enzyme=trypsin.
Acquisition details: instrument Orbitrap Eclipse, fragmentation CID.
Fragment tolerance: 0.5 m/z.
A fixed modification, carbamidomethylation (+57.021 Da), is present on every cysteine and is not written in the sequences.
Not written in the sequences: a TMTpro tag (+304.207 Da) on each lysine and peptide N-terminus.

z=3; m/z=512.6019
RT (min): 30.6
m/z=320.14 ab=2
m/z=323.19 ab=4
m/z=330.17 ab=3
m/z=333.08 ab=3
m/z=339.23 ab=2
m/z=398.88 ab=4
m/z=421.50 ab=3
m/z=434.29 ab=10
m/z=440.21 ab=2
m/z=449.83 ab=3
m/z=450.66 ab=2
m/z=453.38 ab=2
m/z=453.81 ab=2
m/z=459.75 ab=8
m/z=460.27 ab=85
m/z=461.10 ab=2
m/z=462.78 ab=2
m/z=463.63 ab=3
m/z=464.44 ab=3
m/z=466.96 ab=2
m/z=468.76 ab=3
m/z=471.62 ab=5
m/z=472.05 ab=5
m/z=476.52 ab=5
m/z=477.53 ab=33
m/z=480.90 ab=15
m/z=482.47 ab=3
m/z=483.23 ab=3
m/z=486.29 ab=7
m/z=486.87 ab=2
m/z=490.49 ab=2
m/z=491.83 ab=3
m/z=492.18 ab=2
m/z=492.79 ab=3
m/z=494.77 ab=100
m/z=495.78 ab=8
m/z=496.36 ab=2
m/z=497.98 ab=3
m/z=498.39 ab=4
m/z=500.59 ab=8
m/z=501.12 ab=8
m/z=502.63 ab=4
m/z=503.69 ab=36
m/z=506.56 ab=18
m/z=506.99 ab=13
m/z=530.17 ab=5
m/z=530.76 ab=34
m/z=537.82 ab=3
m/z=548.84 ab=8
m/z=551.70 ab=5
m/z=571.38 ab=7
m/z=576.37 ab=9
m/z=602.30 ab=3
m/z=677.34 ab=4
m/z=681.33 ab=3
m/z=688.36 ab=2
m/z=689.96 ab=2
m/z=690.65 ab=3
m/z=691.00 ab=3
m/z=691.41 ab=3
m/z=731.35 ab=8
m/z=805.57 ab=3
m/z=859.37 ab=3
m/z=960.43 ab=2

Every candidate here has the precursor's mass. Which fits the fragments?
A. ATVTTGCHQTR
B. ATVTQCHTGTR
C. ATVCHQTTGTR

Option B, ATVTQCHTGTR. Number of matched b and y ions: 8 for A, 15 for B and 11 for C.

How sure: almost certain
Identified fragments:
* 434.29 = y4
* 571.38 = y5 +H
* 731.35 = y6 +C
* 859.37 = y7 +Q
* 960.43 = y8 +T
* 480.90 = y8^2+
* 477.53 = b2 +AT
* 576.37 = b3 +V
* 805.57 = b5 +TQ
* 506.56 = precursor-18^3+